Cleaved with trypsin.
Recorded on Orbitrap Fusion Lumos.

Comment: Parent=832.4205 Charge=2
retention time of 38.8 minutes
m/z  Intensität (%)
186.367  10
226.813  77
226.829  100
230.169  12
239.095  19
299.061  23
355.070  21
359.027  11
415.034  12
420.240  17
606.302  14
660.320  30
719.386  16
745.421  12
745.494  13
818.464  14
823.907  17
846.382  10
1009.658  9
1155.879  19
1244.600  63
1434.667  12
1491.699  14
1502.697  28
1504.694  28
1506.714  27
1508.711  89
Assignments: {"660.320": "y(5)", "846.382": "y(7)", "1244.600": "y(11)", "420.240": "b(1)", "606.302": "b(3)", "719.386": "b(4)", "818.464": "b(5)", "823.907": "precursor-NH3++"}
Leading candidate: (+304.21)-DGEIVGEGYHQR
Reliability: probable
PTMs: a TMTpro tag on the N-terminus
Molecular formula: C65[13C]7H111N19[15N]2O24
Matched intensity: 25%
Neutral mass: 1662.826 Da